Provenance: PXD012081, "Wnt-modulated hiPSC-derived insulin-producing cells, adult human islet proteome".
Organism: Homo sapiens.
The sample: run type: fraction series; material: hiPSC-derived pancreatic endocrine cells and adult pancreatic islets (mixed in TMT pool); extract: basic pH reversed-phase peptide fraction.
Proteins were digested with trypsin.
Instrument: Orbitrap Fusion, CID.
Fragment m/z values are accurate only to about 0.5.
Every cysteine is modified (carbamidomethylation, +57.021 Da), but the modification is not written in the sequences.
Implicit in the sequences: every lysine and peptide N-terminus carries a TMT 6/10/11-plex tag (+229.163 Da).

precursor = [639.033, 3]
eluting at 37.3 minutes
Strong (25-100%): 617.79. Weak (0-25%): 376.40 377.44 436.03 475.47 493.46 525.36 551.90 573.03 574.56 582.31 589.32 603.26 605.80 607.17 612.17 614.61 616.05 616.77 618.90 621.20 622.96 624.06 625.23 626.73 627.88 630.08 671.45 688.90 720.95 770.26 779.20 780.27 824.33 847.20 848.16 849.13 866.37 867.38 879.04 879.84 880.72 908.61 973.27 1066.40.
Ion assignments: y2 at 475.47; b5^2+ at 525.36; y3 at 574.56; b6^2+ at 607.17; b7^2+ at 671.45; b8^2+ at 720.95
Putative peptide: M[+15.9949]KAEDYEVVK
Posterior probability: 98%
Monoisotopic mass: 1914.0741 Da | Protein: Rho-associated protein kinase 1 (ROCK1, Q13464) | Organism: Homo sapiens | Order not shown by the fragments: M1-D5, V9-K10